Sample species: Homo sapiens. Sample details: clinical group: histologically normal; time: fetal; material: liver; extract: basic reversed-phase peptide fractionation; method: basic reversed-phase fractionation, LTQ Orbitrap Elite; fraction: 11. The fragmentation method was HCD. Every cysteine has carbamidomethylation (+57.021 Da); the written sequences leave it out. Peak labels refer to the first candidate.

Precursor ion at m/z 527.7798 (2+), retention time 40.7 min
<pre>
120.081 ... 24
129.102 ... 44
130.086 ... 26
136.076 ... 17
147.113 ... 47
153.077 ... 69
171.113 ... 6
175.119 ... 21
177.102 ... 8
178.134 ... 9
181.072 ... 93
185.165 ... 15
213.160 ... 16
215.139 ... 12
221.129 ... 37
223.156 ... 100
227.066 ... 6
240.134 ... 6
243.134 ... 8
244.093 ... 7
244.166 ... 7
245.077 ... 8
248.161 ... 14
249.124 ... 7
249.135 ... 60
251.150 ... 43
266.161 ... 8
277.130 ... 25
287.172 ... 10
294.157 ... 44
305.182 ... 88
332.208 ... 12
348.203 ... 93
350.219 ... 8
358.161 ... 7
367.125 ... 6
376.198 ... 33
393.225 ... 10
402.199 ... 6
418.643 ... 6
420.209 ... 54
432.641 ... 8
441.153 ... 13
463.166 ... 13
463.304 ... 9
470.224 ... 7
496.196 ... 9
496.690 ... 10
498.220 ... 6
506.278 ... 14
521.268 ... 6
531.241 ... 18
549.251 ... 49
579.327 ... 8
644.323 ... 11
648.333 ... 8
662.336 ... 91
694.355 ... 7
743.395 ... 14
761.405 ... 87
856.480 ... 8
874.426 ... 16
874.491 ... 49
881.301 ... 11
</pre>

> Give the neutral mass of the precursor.
From (m/z − 1.00728) × 2 we get 1053.545 Da.

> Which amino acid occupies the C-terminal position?
K = lysine.

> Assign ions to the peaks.
ion	m/z
y1-H2O+	129.102
y1-NH3+	130.086
y1+	147.113
a1+	153.077
b1+	181.072
internal IV-CO	185.165
internal IV	213.160
internal LE-CO	215.139
internal ED-H2O	227.066
internal LE	243.134
internal ED	245.077
y2+	248.161
a2+	266.161
y3-H2O+	287.172
b2+	294.157
y3+	305.182
internal LED	358.161
b3+	393.225
y4-H2O+	402.199
y4+	420.209
y5-H2O+	531.241
y5+	549.251
y6-H2O+	644.323
y6+	662.336
y7-H2O+	743.395
y7+	761.405
y8-H2O+	856.480
y8+	874.491

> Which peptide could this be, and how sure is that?
(carb)-HIVLEDGTK
Match confidence: 99%

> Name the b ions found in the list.
b1, b2 and b3.

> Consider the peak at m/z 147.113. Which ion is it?
At m/z 147.113 the ion is y1+, which denotes the last residue (K), charge 1+.